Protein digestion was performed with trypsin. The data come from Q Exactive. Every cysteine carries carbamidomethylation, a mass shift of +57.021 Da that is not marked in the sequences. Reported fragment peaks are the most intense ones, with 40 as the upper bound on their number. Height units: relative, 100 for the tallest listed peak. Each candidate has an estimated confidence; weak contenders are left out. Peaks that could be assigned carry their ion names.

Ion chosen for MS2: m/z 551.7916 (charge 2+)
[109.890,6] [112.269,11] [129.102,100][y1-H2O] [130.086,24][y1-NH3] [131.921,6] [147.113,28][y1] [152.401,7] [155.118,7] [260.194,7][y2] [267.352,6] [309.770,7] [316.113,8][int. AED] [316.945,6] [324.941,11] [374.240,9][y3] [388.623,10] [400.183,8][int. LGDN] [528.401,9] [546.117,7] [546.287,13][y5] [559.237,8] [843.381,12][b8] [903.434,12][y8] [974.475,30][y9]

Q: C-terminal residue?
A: Lysine [K].

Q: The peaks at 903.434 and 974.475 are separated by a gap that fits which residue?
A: A gap of 71.041 fits alanine (A), residue mass 71.037.

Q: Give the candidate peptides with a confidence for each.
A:
1. KAEDLGDNIK [confident, 99%]

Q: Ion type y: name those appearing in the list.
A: y1, y2, y3, y5, y8 and y9.

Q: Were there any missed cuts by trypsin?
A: The chain stayed uncut after K1, which makes 1.

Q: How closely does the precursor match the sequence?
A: Error in ppm: +1.9 (calculated m/z 551.7906).

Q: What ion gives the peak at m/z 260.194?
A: The signal at m/z 260.194 is annotated y2: the last 2 residues (IK), charge 1+.